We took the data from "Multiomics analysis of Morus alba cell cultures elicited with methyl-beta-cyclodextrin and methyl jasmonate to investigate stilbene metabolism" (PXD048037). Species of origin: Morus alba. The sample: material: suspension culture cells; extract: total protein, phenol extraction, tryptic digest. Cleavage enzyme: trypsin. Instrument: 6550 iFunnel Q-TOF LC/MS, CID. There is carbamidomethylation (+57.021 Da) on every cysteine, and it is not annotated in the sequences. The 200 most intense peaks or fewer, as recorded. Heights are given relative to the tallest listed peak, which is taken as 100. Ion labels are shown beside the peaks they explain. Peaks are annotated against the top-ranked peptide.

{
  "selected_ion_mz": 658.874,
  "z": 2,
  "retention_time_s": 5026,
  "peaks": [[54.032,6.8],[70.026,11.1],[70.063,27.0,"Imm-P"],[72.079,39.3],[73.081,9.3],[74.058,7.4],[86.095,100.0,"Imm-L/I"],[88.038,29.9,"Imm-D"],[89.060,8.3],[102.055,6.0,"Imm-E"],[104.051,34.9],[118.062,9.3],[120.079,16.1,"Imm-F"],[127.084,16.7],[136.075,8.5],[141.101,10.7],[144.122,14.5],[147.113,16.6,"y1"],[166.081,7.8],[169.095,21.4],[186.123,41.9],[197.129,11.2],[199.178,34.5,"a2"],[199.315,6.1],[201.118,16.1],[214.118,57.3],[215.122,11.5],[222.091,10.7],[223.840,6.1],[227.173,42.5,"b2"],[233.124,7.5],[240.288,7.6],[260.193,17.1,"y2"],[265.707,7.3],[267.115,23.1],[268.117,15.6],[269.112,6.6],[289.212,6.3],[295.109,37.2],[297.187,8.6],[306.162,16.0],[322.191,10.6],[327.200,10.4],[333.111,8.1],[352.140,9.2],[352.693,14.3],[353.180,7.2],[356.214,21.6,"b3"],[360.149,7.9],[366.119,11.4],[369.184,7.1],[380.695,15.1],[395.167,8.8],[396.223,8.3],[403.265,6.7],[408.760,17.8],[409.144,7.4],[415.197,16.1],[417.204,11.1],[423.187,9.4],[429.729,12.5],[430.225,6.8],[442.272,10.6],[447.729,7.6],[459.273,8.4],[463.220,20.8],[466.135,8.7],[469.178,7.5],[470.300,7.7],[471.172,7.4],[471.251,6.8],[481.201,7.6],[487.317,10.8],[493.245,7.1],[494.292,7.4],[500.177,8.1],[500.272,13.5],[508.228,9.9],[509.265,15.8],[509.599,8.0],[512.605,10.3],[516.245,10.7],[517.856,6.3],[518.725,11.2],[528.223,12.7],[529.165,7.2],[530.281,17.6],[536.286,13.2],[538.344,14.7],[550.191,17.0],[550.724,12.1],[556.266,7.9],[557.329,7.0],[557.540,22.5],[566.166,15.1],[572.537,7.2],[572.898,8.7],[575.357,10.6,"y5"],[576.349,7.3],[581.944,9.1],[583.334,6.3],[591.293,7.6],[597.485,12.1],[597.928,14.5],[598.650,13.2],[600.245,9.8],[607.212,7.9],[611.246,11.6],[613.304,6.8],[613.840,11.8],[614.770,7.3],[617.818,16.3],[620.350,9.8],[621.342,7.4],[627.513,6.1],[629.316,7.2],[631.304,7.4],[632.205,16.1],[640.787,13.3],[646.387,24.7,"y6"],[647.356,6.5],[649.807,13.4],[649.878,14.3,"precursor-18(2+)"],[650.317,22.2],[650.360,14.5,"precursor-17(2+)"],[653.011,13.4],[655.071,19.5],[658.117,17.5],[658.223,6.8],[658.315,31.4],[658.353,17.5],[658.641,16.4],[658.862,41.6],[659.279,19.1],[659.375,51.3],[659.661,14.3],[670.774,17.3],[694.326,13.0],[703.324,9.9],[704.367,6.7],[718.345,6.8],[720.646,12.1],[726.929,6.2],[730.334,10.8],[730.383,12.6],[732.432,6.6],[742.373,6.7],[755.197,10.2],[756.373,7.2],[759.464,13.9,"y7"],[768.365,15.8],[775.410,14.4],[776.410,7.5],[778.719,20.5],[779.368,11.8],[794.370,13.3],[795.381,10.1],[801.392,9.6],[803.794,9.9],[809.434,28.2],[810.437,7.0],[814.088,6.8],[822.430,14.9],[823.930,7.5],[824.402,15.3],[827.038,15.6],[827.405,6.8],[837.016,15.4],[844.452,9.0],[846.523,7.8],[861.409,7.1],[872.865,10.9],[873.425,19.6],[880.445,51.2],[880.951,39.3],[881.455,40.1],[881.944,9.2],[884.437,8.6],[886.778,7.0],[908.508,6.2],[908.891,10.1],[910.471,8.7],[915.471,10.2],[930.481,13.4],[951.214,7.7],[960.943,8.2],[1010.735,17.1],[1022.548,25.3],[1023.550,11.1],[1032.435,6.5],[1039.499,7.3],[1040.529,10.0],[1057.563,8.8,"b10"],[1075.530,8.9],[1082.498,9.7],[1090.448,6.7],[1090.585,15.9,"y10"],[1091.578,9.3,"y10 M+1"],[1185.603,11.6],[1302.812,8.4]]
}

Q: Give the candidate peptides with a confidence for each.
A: LLEDSLAFPALK, 0.98

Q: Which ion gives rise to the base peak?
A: m/z 86.095, ion Imm-L/I, the immonium ion of leucine or isoleucine.

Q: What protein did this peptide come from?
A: SHSP domain-containing protein (L484_002575, W9QV68, Morus notabilis), residues 112 to 123.

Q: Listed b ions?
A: b2, b3 and b10.